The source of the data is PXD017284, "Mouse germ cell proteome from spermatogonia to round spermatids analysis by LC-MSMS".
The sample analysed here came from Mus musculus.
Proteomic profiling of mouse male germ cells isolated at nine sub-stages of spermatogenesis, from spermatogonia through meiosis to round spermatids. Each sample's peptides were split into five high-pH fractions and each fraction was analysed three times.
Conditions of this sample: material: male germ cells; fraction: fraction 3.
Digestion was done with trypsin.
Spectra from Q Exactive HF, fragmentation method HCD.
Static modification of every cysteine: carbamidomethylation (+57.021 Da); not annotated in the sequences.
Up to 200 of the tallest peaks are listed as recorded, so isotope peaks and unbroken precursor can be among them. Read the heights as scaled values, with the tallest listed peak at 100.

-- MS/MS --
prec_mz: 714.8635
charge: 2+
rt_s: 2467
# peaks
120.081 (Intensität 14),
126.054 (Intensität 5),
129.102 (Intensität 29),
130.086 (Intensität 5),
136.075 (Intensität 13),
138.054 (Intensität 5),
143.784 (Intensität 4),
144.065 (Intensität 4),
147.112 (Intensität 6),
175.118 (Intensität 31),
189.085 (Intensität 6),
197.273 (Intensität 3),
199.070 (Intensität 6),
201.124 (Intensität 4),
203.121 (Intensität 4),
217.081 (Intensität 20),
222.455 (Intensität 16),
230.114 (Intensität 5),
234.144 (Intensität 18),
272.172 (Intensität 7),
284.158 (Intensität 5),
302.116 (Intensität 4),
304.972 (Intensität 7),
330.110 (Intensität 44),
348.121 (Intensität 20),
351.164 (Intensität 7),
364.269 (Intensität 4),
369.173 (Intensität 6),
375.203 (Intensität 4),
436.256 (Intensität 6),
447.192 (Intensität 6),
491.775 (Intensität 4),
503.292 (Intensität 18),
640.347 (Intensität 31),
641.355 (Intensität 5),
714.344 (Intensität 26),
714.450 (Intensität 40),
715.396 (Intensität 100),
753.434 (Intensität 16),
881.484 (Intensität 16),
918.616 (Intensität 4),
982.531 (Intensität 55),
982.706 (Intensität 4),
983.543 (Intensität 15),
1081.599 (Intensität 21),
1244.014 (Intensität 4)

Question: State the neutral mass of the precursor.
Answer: That works out to 1427.712 Da: (m/z − 1.00728) × 2.

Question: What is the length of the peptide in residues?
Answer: Residue count: 12.

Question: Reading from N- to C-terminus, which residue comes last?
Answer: R = arginine.

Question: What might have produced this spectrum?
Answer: DTMVTQLHSQIR
Assignment confidence: 0.99

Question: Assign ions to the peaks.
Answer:
- y1, 175.12
- y4, 503.29
- y5, 640.35
- y6, 753.43
- y7, 881.48
- y8, 982.53
- y8++, 491.78
- y9, 1081.60
- b2, 217.08
- b3, 348.12
- b4, 447.19
- b2-H2O, 199.07
- b3-H2O, 330.11
- a2, 189.09
- internal-VT, 201.12
- internal-TQ, 230.11
- y5 13C, 641.36
- y8 13C, 983.54

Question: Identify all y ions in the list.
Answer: y1, y4, y5, y6, y7, y8 and y9.

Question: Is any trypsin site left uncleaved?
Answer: No site was missed.

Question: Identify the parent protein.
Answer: Hamartin (Tsc1, Q9EP53), residues 766 to 777.

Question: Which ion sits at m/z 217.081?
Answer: Identity of m/z 217.081: b2 - the first 2 residues (DT), charge 1+.